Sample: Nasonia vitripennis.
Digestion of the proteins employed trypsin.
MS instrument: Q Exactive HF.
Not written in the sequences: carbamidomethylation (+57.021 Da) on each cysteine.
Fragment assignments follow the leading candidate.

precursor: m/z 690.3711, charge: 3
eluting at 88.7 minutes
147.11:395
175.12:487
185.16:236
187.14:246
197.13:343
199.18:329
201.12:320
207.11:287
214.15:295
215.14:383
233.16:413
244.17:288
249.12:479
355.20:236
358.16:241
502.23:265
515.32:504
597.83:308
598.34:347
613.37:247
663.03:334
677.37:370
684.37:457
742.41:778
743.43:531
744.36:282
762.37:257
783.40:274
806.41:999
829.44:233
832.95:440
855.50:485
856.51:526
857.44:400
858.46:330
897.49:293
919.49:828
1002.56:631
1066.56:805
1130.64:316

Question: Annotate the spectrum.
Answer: 175.12: y1 +R; 677.37: y5; 806.41: y6 +E; 919.49: y7 +I; 1066.56: y8 +F; 597.83: y9^2 +K; 832.95: y13^2; 598.34: y14^3 +K; 762.37: b6; 613.37: y5-CH4SO; 742.41: y6-CH4SO; 1002.56: y8-CH4SO; 502.23: b4-H2O; 744.36: b6-H2O; 857.44: b7-H2O; 249.12: a2; 684.37: p-H2O^3; 358.16: internal DEL

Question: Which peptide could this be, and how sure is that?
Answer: EFKDELIKFIEEM[Oxidation]LLR
How sure: 0.99